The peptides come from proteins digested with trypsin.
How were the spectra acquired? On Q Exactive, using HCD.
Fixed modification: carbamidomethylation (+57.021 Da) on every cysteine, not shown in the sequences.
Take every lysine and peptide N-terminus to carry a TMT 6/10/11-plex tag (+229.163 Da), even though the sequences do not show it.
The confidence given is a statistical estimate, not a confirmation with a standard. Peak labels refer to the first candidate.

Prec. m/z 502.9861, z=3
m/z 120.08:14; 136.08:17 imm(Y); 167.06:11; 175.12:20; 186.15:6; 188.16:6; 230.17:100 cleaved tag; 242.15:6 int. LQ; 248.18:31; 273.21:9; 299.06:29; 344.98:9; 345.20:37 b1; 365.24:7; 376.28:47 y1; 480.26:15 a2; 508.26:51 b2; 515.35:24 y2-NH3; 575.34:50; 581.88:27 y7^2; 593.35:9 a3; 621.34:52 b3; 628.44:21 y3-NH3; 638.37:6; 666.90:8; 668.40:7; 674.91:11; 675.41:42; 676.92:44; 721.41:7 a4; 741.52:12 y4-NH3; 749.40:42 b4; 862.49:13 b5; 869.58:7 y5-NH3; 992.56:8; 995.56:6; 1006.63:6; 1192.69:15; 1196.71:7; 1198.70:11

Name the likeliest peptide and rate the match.
DYLQLLRK
Confidence in the match: secure

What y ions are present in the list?
y1 and y7.

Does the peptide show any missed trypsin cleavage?
The enzyme failed to cut after R7, giving a count of 1.